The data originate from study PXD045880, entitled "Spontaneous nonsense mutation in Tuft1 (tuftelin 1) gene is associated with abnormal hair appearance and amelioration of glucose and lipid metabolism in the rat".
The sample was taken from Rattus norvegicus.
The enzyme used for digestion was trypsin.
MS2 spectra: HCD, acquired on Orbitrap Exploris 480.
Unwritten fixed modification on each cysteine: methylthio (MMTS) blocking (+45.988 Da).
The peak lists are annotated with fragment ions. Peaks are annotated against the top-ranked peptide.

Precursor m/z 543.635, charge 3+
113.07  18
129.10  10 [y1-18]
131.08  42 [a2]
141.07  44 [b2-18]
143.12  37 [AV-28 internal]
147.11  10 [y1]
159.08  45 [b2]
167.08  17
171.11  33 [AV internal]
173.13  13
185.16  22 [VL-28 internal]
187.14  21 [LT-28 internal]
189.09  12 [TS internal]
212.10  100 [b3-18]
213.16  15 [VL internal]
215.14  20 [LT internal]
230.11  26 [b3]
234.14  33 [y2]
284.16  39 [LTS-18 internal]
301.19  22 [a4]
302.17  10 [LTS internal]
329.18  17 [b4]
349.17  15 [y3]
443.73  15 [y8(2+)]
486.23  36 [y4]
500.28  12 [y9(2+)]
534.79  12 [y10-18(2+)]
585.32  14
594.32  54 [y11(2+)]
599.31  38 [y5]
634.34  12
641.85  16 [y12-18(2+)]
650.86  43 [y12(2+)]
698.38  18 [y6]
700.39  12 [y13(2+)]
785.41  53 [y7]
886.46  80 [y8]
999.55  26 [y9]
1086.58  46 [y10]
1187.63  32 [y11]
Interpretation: GTAVLTSLTSVLHDSK (confident, 99%)
Modified residues: none; Theoretical neutral mass: 1627.8781 Da; Bond coverage: 14 of 15; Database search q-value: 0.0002; Protein match: Cytochrome P450 2C13, male-specific (Cyp2c13, P20814); Residues: 384-399; Order not shown by the fragments: G1-T2